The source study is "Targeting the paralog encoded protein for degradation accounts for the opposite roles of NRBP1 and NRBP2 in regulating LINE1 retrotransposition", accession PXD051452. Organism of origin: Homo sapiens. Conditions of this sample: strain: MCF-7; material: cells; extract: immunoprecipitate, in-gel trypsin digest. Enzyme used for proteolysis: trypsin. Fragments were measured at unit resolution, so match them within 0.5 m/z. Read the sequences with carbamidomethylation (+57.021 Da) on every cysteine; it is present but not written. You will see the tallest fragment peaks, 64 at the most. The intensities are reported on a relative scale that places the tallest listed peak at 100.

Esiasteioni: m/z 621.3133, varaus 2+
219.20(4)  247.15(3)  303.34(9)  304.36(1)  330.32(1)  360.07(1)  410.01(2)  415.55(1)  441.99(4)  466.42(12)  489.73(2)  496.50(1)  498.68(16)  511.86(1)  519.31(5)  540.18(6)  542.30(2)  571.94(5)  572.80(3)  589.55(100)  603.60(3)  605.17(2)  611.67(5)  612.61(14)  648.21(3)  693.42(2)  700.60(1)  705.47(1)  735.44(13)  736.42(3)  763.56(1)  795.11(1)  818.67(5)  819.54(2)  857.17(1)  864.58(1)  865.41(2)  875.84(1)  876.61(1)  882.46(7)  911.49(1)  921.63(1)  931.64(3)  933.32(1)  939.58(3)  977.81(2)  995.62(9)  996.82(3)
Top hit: VFLM[+15.9949]SESEKR, very strong
Elemental formula: C53H88N14O18S; Precursor error: -0.1 ppm; Explained intensity: 36%; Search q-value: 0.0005; Taxon: Homo sapiens; Measured neutral mass: 1240.612 Da; Stretches of unproven order: S7-E8, K9-R10
Fragment assignments: a(2) at 219.20; b(2) at 247.15; y(2) at 303.34; y(7)++ at 441.99; y(8)++ at 498.68; y(4) at 519.31; y(9)++ at 571.94; precursor-H2O++ at 612.61; y(5) at 648.21; y(6) at 735.44; y(6) isotope at 736.42; y(7) at 882.46; b(8) at 939.58; y(8) at 995.62